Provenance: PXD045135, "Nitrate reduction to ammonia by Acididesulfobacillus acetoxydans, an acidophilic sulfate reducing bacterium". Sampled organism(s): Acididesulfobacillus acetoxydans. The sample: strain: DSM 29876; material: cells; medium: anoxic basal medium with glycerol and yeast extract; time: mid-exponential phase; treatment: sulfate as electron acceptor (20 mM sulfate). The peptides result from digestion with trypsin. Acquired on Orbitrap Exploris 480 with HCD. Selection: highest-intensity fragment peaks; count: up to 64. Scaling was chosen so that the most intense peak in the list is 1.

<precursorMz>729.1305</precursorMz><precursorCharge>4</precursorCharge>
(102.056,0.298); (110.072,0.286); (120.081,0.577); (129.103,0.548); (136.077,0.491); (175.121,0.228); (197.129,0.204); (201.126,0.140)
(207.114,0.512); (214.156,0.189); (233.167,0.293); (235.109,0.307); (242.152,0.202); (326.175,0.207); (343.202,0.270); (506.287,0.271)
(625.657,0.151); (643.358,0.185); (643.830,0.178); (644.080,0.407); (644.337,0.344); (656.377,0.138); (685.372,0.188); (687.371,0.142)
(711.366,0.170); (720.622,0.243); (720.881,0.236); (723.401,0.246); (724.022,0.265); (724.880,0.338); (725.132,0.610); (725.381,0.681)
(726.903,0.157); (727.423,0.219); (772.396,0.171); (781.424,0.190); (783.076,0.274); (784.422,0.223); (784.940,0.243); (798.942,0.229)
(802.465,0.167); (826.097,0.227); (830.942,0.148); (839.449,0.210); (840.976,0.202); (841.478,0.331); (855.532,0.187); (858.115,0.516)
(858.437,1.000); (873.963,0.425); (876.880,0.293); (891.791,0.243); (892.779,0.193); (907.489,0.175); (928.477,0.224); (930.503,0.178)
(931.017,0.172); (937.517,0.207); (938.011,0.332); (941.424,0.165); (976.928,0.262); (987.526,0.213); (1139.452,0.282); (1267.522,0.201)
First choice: (-17.03)-QLTPEM(+15.99)AFHLGQAGAYVLSKEHPHPR (fairly high, 90%)
PTMs: cyclisation to pyroglutamate on the N-terminus and oxidation on M6
Formula: C131H197N37O37S
Calculated mass: 2912.4392 Da
Precursor mass error: +18.4 ppm
Matched intensity: 34%
Cleavages seen: 9 of 25
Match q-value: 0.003
Protein match: Phosphoglucosamine mutase (glmM, A0A8S0WEQ4)
Species: Acididesulfobacillus acetoxydans
Precursor neutral mass: 2912.493 Da
Stretches of unproven order: Q1-T3, P4-H9, G11-Q12, A13-L18, S19-K20, P23-P25
Fragment assignments: immonium E at 102.056 | immonium H at 110.072 | immonium F at 120.081 | immonium Y at 136.077 | y1 at 175.121 | a2 at 197.129 | b2-H2O at 207.114 | b3 at 326.175 | y4 at 506.287 | y5 at 643.358 | p-NH3 4+ at 724.880 | p-NH3 4+ iso1 at 725.132 | p-NH3 4+ iso2 at 725.381 | y6 at 772.396 | y14 2+ at 781.424 | y16 2+ at 873.963 | y17 2+ at 930.503 | y8 at 987.526